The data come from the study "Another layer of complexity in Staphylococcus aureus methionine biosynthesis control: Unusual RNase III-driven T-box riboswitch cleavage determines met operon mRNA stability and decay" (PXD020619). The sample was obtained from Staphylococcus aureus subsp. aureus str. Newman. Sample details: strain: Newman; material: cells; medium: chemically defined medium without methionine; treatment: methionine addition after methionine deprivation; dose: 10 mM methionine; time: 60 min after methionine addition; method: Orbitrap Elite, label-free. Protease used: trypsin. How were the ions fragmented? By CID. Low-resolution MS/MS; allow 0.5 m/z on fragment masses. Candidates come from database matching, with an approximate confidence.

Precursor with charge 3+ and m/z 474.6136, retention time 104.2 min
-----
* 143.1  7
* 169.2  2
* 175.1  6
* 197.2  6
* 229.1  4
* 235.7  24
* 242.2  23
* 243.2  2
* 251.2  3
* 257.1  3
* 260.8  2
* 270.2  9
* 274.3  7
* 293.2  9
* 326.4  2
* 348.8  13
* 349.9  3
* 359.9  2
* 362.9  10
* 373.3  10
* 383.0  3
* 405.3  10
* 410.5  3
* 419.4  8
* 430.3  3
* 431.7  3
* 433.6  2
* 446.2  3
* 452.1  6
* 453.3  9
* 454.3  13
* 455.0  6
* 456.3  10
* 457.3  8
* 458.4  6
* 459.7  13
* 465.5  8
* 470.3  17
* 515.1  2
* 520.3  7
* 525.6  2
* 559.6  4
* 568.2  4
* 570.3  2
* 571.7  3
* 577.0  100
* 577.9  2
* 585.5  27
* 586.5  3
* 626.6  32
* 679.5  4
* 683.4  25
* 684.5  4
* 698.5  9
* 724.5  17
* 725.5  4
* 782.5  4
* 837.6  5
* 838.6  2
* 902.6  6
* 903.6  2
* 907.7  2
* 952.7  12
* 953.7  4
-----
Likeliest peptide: [+57.0215]-LVIHGFLDPVVR [probable]
Modifications: carbamidomethylation on the N-terminus; Monoisotopic mass: 1420.8191 Da; Share of listed intensity explained: 64%; Backbone bonds with an ion: 9 of 11; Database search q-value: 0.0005; From protein: FeS assembly protein SufD (sufD, A0A0H3KFA1); Measured neutral mass: 1420.819 Da; Order taken from the database: I3-H4, G5-F6
Peak labels: a1 = 143.1; y1 = 175.1; y4^2 = 235.7; a2 = 242.2; b2 = 270.2; y2 = 274.3; y5^2 = 293.2; b6^2 = 362.9; y3 = 373.3; b7^2 = 419.4; y4-NH3 = 453.3; y4 = 470.3; y10^2 = 577.0; y5 = 585.5; y5 M+1 = 586.5; y11^2 = 626.6; y6 = 698.5; b6 = 724.5; b6 M+1 = 725.5; b7 = 837.6; b7 M+1 = 838.6; y8 = 902.6; y8 M+1 = 903.6; b8 = 952.7; b8 M+1 = 953.7